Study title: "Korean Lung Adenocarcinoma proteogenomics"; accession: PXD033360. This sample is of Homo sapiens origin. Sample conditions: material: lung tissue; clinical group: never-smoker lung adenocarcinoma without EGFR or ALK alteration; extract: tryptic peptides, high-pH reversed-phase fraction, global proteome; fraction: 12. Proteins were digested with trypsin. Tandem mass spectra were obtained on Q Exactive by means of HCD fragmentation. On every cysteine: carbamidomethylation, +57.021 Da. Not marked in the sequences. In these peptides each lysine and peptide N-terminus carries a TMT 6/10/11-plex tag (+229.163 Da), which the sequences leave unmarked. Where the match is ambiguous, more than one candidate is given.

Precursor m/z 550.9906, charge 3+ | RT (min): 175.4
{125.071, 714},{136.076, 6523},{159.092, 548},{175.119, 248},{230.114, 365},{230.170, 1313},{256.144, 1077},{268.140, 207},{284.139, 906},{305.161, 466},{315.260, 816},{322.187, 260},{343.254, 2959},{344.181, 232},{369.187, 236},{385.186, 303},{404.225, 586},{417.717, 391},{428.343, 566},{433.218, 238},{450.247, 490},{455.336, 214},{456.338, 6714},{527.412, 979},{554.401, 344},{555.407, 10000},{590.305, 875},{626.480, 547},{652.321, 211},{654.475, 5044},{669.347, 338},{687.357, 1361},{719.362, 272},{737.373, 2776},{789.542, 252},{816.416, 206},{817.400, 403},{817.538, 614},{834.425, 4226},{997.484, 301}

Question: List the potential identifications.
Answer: LLVVYPWTQRF
Probability: 99%

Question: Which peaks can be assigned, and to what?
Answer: 322.187 [y(2)], 450.247 [y(3)], 737.373 [y(5)], 369.187 [y(5)++], 834.425 [y(6)], 417.717 [y(6)++], 997.484 [y(7)], 343.254 [b(1)], 456.338 [b(2)], 555.407 [b(3)], 654.475 [b(4)], 817.538 [b(5)], 305.161 [y(2)-NH3], 433.218 [y(3)-NH3], 719.362 [y(5)-H2O], 816.416 [y(6)-H2O], 817.400 [y(6)-NH3], 315.260 [a(1)], 428.343 [a(2)], 527.412 [a(3)], 626.480 [a(4)], 789.542 [a(5)], 230.114 [internal TQ], 256.144 [internal PW-CO], 284.139 [internal PW], 385.186 [internal PWT], 669.347 [internal PWTQR], 136.076 [immonium Y], 159.092 [immonium W], 230.170 [cleaved tag]

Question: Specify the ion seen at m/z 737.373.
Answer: The m/z 737.373 peak is y(5), meaning the last 5 residues (WTQRF), charge 1+.

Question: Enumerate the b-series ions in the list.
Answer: b1, b2, b3, b4 and b5.

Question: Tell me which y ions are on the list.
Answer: y2, y3, y5, y6 and y7.